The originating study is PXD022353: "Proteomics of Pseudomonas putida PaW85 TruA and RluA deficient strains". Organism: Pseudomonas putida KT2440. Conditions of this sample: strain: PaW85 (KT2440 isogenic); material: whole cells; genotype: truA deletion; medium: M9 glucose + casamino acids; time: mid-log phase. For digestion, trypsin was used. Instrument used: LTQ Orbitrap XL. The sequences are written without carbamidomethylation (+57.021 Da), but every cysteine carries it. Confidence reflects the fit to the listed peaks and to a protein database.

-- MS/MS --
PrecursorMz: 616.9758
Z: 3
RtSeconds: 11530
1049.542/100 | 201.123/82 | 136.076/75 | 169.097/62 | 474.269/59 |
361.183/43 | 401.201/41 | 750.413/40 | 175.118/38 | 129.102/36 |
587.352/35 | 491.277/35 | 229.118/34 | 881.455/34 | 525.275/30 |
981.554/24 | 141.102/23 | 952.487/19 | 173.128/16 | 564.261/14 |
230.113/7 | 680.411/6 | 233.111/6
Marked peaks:
y9 1049.54
internal TV 201.12
Y immonium 136.08
internal PA 169.10
y4 474.27
y3 361.18
y6 750.41
y1 175.12
y5 587.35
y7 881.46
y9++ 525.28
internal PA-CO 141.10
y8 952.49
internal TV-CO 173.13
Peptide candidates: {"EAVGNETVPAMYLLGER": "99%"}
Share of listed intensity explained: 76% | Cleavages seen: 8 of 16 | Source protein: SPFH domain/Band 7 family protein (PP_4834, Q88DJ1) | Protein's organism: Pseudomonas putida | Observed mass: 1847.906 Da